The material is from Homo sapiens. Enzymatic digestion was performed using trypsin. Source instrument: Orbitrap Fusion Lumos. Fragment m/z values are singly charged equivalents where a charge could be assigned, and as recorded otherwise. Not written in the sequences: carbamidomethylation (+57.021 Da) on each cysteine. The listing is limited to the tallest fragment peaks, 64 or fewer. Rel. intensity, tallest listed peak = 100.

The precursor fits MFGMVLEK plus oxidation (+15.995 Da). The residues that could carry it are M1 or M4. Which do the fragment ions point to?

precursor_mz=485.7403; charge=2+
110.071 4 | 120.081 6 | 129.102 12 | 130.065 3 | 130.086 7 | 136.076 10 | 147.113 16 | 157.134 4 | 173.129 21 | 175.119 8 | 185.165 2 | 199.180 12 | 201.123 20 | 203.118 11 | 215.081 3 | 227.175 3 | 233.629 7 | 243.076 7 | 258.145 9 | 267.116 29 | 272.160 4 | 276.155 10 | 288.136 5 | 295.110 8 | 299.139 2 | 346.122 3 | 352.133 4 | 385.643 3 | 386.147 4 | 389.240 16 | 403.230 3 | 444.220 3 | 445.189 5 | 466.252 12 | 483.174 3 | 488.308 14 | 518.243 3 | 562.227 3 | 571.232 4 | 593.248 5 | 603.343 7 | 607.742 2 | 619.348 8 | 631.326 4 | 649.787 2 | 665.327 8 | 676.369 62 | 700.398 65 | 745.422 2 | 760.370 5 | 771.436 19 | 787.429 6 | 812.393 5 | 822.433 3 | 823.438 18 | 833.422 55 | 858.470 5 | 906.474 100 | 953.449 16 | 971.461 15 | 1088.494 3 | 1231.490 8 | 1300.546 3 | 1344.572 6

M1 is the modified position, so the peptide reads M(ox)FGMVLEK. Judged by y5 at 619.348, y6 at 676.369 and y7 at 823.438, the fit is to M1 and not to M4.

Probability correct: 99%
Peak labels: y1 at 147.113, y2 at 276.155, y3 at 389.240, y4 at 488.308, y5 at 619.348, y6 at 676.369, y7 at 823.438, b2 at 295.110, b3 at 352.133, b4 at 483.174, y1-H2O at 129.102, y1-NH3 at 130.086, y2-H2O at 258.145, b3-CH4SO at 288.136, b5-CH4SO at 518.243, b6-CH4SO at 631.326, b7-CH4SO at 760.370, a2 at 267.116, immonium F at 120.081